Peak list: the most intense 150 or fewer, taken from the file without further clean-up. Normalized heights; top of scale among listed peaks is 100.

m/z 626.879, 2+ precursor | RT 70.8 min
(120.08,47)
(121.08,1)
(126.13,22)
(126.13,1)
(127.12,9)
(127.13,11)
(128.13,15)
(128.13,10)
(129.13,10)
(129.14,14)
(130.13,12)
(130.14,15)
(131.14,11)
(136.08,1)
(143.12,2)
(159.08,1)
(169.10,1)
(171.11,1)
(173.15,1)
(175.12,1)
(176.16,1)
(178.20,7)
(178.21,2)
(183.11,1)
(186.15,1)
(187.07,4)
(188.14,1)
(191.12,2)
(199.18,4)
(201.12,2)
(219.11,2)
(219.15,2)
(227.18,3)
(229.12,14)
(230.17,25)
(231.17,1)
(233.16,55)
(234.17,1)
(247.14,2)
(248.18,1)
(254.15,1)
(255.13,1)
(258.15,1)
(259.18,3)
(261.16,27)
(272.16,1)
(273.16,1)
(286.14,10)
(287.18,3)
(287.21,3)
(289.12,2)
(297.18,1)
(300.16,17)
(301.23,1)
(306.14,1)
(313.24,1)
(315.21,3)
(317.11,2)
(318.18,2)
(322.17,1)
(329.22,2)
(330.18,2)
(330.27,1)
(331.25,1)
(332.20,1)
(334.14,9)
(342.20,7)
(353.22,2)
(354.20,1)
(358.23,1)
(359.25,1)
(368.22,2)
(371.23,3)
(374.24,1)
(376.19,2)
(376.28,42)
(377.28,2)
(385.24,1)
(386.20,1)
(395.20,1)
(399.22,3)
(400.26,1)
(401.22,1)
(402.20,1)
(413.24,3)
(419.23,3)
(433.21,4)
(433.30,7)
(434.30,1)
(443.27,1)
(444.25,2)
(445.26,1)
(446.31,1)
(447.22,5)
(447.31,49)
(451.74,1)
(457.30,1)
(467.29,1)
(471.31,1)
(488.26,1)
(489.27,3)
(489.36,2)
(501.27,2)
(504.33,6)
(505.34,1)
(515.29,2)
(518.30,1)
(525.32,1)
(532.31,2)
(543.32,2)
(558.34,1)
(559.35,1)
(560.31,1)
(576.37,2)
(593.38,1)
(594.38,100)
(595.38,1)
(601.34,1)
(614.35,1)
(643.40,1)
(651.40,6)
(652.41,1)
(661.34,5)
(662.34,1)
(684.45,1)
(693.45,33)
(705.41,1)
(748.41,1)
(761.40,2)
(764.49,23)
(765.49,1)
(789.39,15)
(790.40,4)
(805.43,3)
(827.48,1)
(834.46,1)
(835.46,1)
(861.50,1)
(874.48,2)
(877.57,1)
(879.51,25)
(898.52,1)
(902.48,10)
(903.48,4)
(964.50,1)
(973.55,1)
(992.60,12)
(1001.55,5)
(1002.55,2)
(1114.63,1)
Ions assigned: 120.08 imm. F, 121.08 imm. F iso1, 126.13 reporter, 126.13 reporter, 127.12 reporter, 127.13 reporter, 128.13 reporter, 128.13 reporter, 129.13 reporter, 129.14 reporter, 130.13 reporter, 130.14 reporter, 131.14 reporter, 143.12 int AV-CO, 159.08 int DA-CO, 171.11 int AV, 187.07 int DA, 191.12 int FA-CO, 199.18 int LL-CO, 201.12 int LD-CO, 219.11 int FA, 219.15 int VF-CO, 227.18 int LL, 229.12 int LD, 230.17 cleaved tag, 231.17 cleaved tag iso1, 233.16 a2, 234.17 a2 iso1, 247.14 int VF, 261.16 b2, 286.14 int DAV, 300.16 int LDA, 318.18 int AVF, 342.20 int LLD, 359.25 y1-NH3, 374.24 b3, 376.28 y1, 377.28 y1 iso1, 399.22 int LDAV, 413.24 int LLDA, 433.21 int DAVF, 447.31 y2, 489.27 b4, 532.31 a5, 560.31 b5, 576.37 y3-H2O, 594.38 y3, 595.38 y3 iso1, 693.45 y4, 764.49 y5, 765.49 y5 iso1, 861.50 y6-H2O, 879.51 y6, 992.60 y7
Best hit: FLLDAVFAK(tmt), very strong, 99%
PTMs: a TMT 6/10/11-plex tag on K9
Bonds covered: 7 of 8
Source protein: Ubiquitin carboxyl-terminal hydrolase 47 (Usp47, Q8BY87)
Protein's organism: Mus musculus
Observed mass: 1251.743 Da
Order not shown by the fragments: F1-L2

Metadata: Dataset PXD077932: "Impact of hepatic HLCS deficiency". The specimen is from Mus musculus. Conditions of this sample: run type: fraction series; material: liver; genotype: Hlcs floxed; time: 24 h fasted; tmt mix: eGFP-injected control and iCre-injected Hlcs liver knockout; fraction: 12. For digestion, trypsin was used. Note that the data were acquired on Orbitrap Fusion Lumos with HCD fragmentation.